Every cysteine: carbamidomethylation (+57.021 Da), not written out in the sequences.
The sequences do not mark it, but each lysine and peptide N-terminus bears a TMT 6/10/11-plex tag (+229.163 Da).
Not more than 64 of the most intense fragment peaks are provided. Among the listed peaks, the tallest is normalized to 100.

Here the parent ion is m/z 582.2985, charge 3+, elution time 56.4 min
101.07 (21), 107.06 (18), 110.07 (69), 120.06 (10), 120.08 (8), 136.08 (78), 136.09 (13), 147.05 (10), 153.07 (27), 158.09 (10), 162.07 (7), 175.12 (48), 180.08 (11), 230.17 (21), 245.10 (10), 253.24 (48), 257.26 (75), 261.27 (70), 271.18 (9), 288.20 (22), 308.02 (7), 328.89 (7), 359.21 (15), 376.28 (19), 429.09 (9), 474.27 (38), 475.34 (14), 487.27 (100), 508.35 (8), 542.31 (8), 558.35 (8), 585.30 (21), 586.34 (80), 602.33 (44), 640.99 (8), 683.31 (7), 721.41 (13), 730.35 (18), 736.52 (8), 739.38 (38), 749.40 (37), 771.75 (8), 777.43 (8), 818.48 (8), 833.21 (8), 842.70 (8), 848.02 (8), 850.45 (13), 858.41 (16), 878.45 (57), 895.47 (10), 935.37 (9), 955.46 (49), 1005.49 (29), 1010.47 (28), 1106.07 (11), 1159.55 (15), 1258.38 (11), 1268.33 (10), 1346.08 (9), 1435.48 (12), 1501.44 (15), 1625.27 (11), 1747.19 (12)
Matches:
  EQVYEQHQGELR: 0.99
Modifications: only the fixed ones | Precursor mass error: -0.4 ppm | Explained intensity: 52% | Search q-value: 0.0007 | Species: Mytilus galloprovincialis | Observed mass: 1743.874 Da | Order not fixed by the main ion series: G9-E10
Identified fragments:
101.07 21 imm. Q
107.06 18 ?
110.07 69 imm. H
120.06 10 ?
120.08 8 ?
136.08 78 imm. Y
136.09 13 ?
147.05 10 ?
153.07 27 ?
158.09 10 y1-NH3
162.07 7 ?
175.12 48 y1
180.08 11 ?
230.17 21 intact tag
245.10 10 ?
253.24 48 ?
257.26 75 ?
261.27 70 ?
271.18 9 y2-NH3
288.20 22 y2
308.02 7 ?
328.89 7 ?
359.21 15 b1
376.28 19 ?
429.09 9 ?
474.27 38 y4
475.34 14 ?
487.27 100 b2
508.35 8 ?
542.31 8 ?
558.35 8 a3
585.30 21 y5-NH3
586.34 80 b3
602.33 44 y5
640.99 8 ?
683.31 7 ?
721.41 13 a4
730.35 18 ?
736.52 8 ?
739.38 38 y6
749.40 37 b4
771.75 8 ?
777.43 8 ?
818.48 8 ?
833.21 8 ?
842.70 8 ?
848.02 8 ?
850.45 13 a5
858.41 16 ?
878.45 57 b5
895.47 10 ?
935.37 9 ?
955.46 49 ?
1005.49 29 ?
1010.47 28 ?
1106.07 11 ?
1159.55 15 y9
1258.38 11 ?
1268.33 10 ?
1346.08 9 ?
1435.48 12 ?
1501.44 15 ?
1625.27 11 ?
1747.19 12 ?

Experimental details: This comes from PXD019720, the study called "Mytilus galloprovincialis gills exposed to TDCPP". The sample was obtained from Mytilus galloprovincialis. Sample details: run type: fraction series; material: gills; mixed conditions: control, solvent control (acetone) and TDCPP 10 µg/L at 7 and 28 days; extract: high pH reversed-phase peptide fraction; fraction: fraction 1. The proteins had been digested by trypsin. What were the spectra measured on? LTQ Orbitrap Elite.